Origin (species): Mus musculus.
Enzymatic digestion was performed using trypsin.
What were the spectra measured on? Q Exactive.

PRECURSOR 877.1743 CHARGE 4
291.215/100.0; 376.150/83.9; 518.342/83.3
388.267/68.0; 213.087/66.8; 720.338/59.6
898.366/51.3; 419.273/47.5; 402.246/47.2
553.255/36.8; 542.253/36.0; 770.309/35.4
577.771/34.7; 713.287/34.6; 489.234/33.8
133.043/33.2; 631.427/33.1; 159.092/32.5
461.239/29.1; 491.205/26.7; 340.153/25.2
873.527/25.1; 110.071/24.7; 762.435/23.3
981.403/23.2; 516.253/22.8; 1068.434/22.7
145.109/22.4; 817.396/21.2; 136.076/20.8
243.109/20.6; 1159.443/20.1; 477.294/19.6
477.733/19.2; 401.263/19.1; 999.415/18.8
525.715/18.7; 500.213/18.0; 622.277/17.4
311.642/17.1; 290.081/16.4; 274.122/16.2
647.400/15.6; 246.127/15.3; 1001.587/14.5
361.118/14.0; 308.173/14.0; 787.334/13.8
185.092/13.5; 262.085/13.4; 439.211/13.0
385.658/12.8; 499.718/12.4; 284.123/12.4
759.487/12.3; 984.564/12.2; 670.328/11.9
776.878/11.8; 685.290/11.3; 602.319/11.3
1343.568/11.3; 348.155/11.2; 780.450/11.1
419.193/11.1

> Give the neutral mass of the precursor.
The m/z less the proton mass (1.00728), all multiplied by 4, is 3504.668 Da.

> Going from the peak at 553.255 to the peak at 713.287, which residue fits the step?
Difference 160.032, in line with cysteine (C) with carbamidomethylation (residue mass 160.031).

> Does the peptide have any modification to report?
Yes. Present: an iTRAQ 4-plex tag on the N-terminus, carbamidomethylation on C4, carbamidomethylation on C8, carbamidomethylation on C16 and an iTRAQ 4-plex tag on K27.

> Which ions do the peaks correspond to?
133.043: immonium C(cam), 136.076: immonium Y, 145.109: intact tag, 284.123: internal APD, 291.215: y1, 308.173: b1, 361.118: internal C(+57.02)EA, 376.150: internal PDY, 401.263: y2-H2O, 402.246: y2-NH3, 419.273: y2, 439.211: b2, 489.234: internal PDYI, 518.342: y3, 553.255: b3, 602.319: internal PDYIL, 631.427: y4, 685.290: a4, 713.287: b4, 759.487: y5, 770.309: b5, 873.527: y6, 898.366: b6, 981.403: b7-H2O, 984.564: y7-NH3, 999.415: b7, 1001.587: y7, 1159.443: b8, 1343.568: b10

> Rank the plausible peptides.
(+144.10)-YMNC(+57.02)GQTC(+57.02)IAPDYILC(+57.02)EASLQNQIVQK(+144.10) (prob. 99%)

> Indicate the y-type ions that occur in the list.
y1, y2, y3, y4, y5, y6 and y7.